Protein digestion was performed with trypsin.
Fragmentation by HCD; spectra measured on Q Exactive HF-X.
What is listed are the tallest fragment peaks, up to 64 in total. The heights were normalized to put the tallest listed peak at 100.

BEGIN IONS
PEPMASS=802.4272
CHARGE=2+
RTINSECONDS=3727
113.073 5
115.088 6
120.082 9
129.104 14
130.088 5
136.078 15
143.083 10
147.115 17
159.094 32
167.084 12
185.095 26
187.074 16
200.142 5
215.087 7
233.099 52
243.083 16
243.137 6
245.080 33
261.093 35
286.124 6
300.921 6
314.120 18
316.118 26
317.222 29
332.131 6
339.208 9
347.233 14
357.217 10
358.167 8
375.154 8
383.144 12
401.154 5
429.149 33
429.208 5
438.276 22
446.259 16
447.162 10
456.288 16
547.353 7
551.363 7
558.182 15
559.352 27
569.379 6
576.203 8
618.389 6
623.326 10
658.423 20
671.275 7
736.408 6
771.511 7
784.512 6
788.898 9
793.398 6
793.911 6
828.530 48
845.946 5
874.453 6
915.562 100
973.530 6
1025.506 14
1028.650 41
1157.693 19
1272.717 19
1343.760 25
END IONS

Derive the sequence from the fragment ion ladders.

With a charge of 2+, the precursor at m/z 802.4272 amounts to 1602.840 Da as a neutral molecule.

y ions: C-terminus first, starting mass water plus a proton (19.018):
y1 147.115: +128.097 = K
y3 317.222: +170.107 = perhaps A + V, or G + L/I (order unknown)
y5 559.352: +242.130 = perhaps E + L/I, or K + N (order unknown)
y6 658.423: +99.071 = V
y7 771.511: +113.088 = L/I
y8 828.530: +57.019 = G
y9 915.562: +87.032 = S
y10 1028.650: +113.088 = L/I
y11 1157.693: +129.043 = E
y12 1272.717: +115.024 = D
y13 1343.760: +71.043 = A
Delta mass, final y ion to intact peptide (MH+): 260.09 = perhaps E + M (order unknown)

Take a proton (1.007) as the start and read the b series from the N-terminus:
b2 261.093: +260.086 = perhaps E + M (order unknown)
b3 332.131: +71.038 = A
b4 447.162: +115.031 = D
b5 576.203: +129.041 = E

That gives {260.086}ADELSGLV{242.130}{170.107}K; these steps do not settle the rest. I and L are not distinguished.

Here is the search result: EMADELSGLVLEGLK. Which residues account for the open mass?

- EM: calculated 260.083, observed 260.086
- LE: calculated 242.127, observed 242.130
- GL: calculated 170.106, observed 170.107
The peptide's calculated mass is 1602.817 Da.

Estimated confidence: 99%
Fragment matches: y1 at 147.115 | y3 at 317.222 | y5 at 559.352 | y6 at 658.423 | y7 at 771.511 | y8 at 828.530 | y9 at 915.562 | y10 at 1028.650 | y11 at 1157.693 | y12 at 1272.717 | y13 at 1343.760 | b2 at 261.093 | b3 at 332.131 | b4 at 447.162 | b5 at 576.203 | y1-H2O at 129.104 | y1-NH3 at 130.088 | b2-H2O at 243.083 | b3-H2O at 314.120 | b4-H2O at 429.149 | b6-H2O at 671.275 | a2 at 233.099 | prec-NH3 2+ at 793.911 | AD internal at 187.074 | EL internal at 243.137 | DE internal at 245.080 | ADE internal at 316.118 | SGLV internal at 357.217 | DEL internal at 358.167